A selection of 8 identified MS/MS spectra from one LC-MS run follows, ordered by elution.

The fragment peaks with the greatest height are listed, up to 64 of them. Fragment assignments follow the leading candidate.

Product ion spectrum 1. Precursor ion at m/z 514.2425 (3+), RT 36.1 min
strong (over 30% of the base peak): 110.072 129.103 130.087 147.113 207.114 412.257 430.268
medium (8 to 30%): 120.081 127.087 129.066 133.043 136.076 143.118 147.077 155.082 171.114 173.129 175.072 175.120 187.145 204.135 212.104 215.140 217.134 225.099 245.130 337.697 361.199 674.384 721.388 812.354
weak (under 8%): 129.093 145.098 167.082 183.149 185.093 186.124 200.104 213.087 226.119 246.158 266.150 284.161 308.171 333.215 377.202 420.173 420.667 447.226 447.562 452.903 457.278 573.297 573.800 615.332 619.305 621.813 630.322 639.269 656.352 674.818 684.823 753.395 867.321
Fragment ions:
- 147.113: y1
- 333.215: y3
- 430.268: y4
- 674.384: y6
- 337.697: y6^2
- 619.305: y11^2
- 175.072: b2
- 867.321: b8
- 129.103: y1-H2O
- 130.087: y1-NH3
- 412.257: y4-H2O
- 674.818: y12-H2O^2
- 639.269: b12-H2O^2
- 147.077: a2
- 266.150: int. PSV-H2O
- 284.161: int. PSV
- 110.072: immonium H
- 120.081: immonium F
Putative IDs: {"SSESHSDHPFPSVK": "fairly confident"}
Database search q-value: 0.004
Order taken from the database: S4-H8, P9-F10, S12-V13

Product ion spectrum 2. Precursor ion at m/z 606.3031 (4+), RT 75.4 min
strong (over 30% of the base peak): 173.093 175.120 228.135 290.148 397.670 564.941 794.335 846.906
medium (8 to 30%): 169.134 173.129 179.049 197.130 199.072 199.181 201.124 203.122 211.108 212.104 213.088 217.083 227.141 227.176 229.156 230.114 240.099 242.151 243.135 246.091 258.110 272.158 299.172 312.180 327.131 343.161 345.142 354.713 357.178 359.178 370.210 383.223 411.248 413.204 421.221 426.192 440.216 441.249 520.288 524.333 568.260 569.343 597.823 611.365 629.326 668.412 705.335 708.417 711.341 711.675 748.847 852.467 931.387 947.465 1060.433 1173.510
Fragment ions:
- 175.120: y1
- 290.148: y2
- 794.335: y6
- 397.670: y6^2
- 931.387: y7
- 1060.433: y8
- 1173.510: y9
- 705.335: y11^2
- 748.847: y12^2
- 846.906: y14^2
- 564.941: y14^3
- 173.093: b2
- 272.158: b3
- 711.341: b19^3
- 299.172: int. AVQ
- 327.131: int. QES-H2O
- 345.142: int. QES
- 357.178: int. VQE
- 421.221: int. PVSH
- 520.288: int. PVSHV
- 711.675: b19^3+i
Putative IDs: {"TAVQESIPVSHVIEHPEYDDR selected as M+1": "confident"}
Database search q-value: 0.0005
Order taken from the database: T1-A2, Q4-I7, P8-V9, H11-V12, P16-D19

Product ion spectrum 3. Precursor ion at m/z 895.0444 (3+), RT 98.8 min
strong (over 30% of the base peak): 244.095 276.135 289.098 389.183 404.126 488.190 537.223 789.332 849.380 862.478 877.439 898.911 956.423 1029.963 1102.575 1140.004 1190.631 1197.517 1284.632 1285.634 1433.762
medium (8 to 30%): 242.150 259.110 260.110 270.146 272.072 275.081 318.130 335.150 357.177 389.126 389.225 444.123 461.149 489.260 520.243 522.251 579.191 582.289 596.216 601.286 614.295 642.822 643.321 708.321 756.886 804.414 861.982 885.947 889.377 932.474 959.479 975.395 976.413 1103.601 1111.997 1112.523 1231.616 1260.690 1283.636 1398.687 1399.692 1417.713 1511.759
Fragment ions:
- 335.150: y2
- 789.332: y6
- 975.395: y8
- 849.380: y14^2
- 898.911: y15^2
- 956.423: y16^2
- 1029.963: y17^2
- 1140.004: y19^2
- 1197.517: y20^2
- 289.098: b2
- 404.126: b3
- 461.149: b4
- 272.072: b2-NH3
- 444.123: b4-NH3
Putative IDs: {"C(cam)QDGYFDVPWRPADADNPNEC(cam)R selected as M+1": "fairly confident"}
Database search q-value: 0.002
Order taken from the database: C1-Q2, P9-D14, A15-D16, N17-E20, C21-R22

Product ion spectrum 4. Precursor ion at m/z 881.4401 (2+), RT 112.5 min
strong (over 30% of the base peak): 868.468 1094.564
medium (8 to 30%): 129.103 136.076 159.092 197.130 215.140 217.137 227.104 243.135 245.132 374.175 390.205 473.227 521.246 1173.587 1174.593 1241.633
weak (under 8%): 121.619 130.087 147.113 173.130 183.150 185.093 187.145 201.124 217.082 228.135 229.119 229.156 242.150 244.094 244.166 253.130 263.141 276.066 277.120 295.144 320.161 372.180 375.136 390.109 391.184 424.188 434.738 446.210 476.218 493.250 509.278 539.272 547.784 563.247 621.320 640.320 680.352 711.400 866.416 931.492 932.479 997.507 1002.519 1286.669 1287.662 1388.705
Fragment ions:
- 229.156: y2
- 868.468: y9
- 434.738: y9^2
- 997.507: y10
- 1094.564: y11
- 547.784: y11^2
- 1241.633: y12
- 621.320: y12^2
- 1388.705: y13
- 245.132: b2
- 374.175: b3
- 521.246: b4
- 539.272: y11-NH3^2
- 217.137: a2
- 493.250: a4
- 215.140: int. LE-CO
- 227.104: int. PE
- 243.135: int. LE
- 277.120: int. EF
- 295.144: int. FF
- 390.205: int. LEF
- 424.188: int. EFF
Putative IDs: {"MLEFFPEPQGSGGRPL": "fairly confident"}
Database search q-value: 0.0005
Order taken from the database: M1-L2, P8-R14, P15-L16

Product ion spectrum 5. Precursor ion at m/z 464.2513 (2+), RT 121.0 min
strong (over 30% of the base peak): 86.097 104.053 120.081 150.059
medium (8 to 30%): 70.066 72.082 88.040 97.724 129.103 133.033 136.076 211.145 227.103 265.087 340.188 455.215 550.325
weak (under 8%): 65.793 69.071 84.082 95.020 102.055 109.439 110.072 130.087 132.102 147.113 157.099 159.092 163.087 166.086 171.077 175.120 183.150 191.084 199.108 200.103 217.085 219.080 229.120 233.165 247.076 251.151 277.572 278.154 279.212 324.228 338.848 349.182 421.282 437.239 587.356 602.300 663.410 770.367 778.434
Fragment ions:
- 150.059: y1
- 265.087: y2
- 211.145: b2
- 324.228: b3
- 421.282: b4
- 550.325: b5
- 663.410: b6
- 778.434: b7
- 247.076: y2-H2O
- 183.150: a2
- 199.108: int. PE-CO
- 227.103: int. PE
- 229.120: int. ID
- 340.188: int. LPE
- 437.239: int. PLPE
- 455.215: int. PEID
- 70.066: immonium P
- 86.097: immonium L/I
- 88.040: immonium D
- 102.055: immonium E
- 104.053: immonium M
Putative IDs: {"IPLPEIDM": "confident"}
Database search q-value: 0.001
Order taken from the database: I1-P2

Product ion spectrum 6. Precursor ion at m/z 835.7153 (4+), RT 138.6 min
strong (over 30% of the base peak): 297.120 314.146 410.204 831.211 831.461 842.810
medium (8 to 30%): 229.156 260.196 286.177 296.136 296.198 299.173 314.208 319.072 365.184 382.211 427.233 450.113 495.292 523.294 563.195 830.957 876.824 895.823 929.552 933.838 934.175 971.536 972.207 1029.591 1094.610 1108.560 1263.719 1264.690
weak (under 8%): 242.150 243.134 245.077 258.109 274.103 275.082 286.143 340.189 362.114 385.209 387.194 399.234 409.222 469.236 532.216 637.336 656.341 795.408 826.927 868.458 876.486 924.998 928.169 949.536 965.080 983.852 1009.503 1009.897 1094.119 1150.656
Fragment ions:
- 260.196: y2
- 929.552: y16^2
- 965.080: y17^2
- 1029.591: y18^2
- 1094.119: y19^2
- 1150.656: y20^2
- 1263.719: y22^2
- 842.810: y22^3
- 876.486: y23^3
- 933.838: y25^3
- 971.536: y26^3
- 314.146: b3
- 427.233: b4
- 296.136: b3-H2O
- 297.120: b3-NH3
- 409.222: b4-H2O
- 410.204: b4-NH3
- 523.294: b5-NH3
- 637.336: b6-H2O
- 795.408: b8-H2O
- 399.234: a4
- 830.957: precursor-H2O^4
- 831.211: precursor-NH3^4
- 242.150: int. QL
- 243.134: int. EL
- 258.109: int. EAG
- 274.103: int. DGT
- 286.143: int. LDG
- 299.173: int. GQL
- 340.189: int. PEL
- 831.461: precursor-NH3^4+i
- 876.824: y23^3+i
- 934.175: y25^3+i
Putative IDs: {"QGQLLDGTPELEEAGKFSMEIVNRPLLILK selected as M+1": "fairly confident"}
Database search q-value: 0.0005
Order taken from the database: Q1-Q3, D6-G7, P9-E10, G15-I28, L29-K30

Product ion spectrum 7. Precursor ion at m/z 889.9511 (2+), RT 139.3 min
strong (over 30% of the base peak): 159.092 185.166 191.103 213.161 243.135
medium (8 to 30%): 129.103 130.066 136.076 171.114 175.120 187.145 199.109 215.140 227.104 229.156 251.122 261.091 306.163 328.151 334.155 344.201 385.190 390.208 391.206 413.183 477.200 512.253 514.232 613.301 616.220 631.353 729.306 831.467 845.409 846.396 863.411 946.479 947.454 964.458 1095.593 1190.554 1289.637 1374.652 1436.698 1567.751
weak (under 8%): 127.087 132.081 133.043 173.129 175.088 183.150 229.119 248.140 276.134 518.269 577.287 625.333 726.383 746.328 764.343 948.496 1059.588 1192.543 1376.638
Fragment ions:
- 191.103: y2
- 276.134: b2
- 764.343: b7
- 863.411: b8
- 964.458: b9
- 1190.554: b11
- 1376.638: b12
- 746.328: b7-H2O
- 248.140: a2
- 328.151: int. TPE
- 413.183: int. PEW
- 512.253: int. PEWV
- 514.232: int. TPEW
- 625.333: int. PEWVI
- 726.383: int. PEWVIT
- 133.043: immonium C(cam)
- 159.092: immonium W
Putative IDs: {"QFC(cam)GGTLVTPEWVITA": "fairly confident"}
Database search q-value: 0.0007
Order taken from the database: Q1-F2, C3-L7, P10-E11, V13-I14, T15-A16

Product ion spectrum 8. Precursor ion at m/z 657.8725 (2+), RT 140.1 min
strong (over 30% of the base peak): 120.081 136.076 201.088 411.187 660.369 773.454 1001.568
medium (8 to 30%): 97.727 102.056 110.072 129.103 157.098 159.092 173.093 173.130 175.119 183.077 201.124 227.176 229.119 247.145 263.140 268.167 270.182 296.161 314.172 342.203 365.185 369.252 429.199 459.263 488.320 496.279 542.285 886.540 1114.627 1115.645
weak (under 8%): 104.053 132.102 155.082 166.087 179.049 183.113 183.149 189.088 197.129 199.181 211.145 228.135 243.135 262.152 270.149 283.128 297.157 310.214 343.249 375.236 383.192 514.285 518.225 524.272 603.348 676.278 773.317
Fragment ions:
- 175.119: y1
- 262.152: y2
- 375.236: y3
- 488.320: y4
- 603.348: y5
- 660.369: y6
- 773.454: y7
- 886.540: y8
- 1001.568: y9
- 201.088: b2
- 314.172: b3
- 429.199: b4
- 542.285: b5
- 183.077: b2-H2O
- 296.161: b3-H2O
- 411.187: b4-H2O
- 524.272: b5-H2O
- 102.056: a1
- 173.093: a2
- 514.285: a5
- 173.130: int. LS-CO
- 183.113: int. LS-H2O
- 199.181: int. IL-CO
- 201.124: int. LS
- 227.176: int. IL
- 229.119: int. LD
- 342.203: int. LDI
Putative IDs: {"EALDILGDLLSR": "confident"}
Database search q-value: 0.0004
Order taken from the database: E1-A2

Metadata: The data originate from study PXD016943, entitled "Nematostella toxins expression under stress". Sample organism: Nematostella vectensis. The study asks how abiotic stress affects venom (toxin) production in the sea anemone Nematostella vectensis from populations along a latitudinal cline. For proteomics, female polyps from a Massachusetts and a North Carolina population were exposed to a combined stress (heat, salinity, UV) or kept at control conditions, and their proteomes were compared by label-free quantification, with control and stress samples run in pairs and technical triplicates. The sample was digested using trypsin. Recorded with HCD fragmentation (instrument: Q Exactive).